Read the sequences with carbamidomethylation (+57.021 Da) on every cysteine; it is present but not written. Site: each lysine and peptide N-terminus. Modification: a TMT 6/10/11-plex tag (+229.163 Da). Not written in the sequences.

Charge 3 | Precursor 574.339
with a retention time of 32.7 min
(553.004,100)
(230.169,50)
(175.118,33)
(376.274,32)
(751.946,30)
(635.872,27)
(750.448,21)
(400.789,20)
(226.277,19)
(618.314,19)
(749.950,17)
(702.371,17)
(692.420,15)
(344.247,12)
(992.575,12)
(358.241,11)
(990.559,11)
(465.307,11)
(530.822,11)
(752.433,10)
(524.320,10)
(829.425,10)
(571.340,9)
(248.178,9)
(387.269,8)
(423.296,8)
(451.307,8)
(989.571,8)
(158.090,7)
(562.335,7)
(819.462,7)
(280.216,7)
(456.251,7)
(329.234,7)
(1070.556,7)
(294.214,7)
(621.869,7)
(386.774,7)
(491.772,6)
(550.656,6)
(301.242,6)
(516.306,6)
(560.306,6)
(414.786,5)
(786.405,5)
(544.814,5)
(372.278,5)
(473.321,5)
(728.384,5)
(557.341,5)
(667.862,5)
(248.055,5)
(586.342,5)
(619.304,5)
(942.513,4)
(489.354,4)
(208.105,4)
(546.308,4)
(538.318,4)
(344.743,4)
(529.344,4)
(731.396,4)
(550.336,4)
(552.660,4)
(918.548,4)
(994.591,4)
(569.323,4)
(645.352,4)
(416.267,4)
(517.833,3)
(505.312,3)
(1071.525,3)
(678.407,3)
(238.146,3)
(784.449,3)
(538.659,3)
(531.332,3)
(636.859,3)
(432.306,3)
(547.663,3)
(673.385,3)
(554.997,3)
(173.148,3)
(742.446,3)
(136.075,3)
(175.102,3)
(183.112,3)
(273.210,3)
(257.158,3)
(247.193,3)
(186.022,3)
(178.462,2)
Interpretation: KQITM[+15.9949]EELVR, 90%
Modifications: oxidation on M5
Formula: C69[13C]8H135N17[15N]2O22S
Bond coverage: 8 of 9
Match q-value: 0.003
Species: Homo sapiens
Neutral mass: 1719.995 Da
Residues whose order the peaks leave open: L8-V9
Ions assigned:
| m/z | ion |
|---|---|
| 175.118 | y1 |
| 387.269 | y3 |
| 516.306 | y4 |
| 645.352 | y5 |
| 294.214 | b1^2+ |
| 358.241 | b2^2+ |
| 414.786 | b3^2+ |
| 465.307 | b4^2+ |
| 667.862 | b7^2+ |
| 158.090 | y1-NH3 |
| 257.158 | y2-NH3 |
| 728.384 | y6-CH4SO |
| 942.513 | y8-CH4SO |
| 553.004 | prec-CH4SO^3+ |
| 230.169 | whole tag |

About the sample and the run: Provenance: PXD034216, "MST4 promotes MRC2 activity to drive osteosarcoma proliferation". Species: Homo sapiens. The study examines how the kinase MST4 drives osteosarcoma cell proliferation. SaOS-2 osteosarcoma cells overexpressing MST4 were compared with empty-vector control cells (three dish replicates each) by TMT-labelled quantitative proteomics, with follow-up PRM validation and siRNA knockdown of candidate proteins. Sample details: strain: SaOS-2; material: osteosarcoma cells; tmt mix: MST4 overexpression and empty vector control, three replicates each. Proteolysis: trypsin. Measured on Orbitrap Fusion (HCD).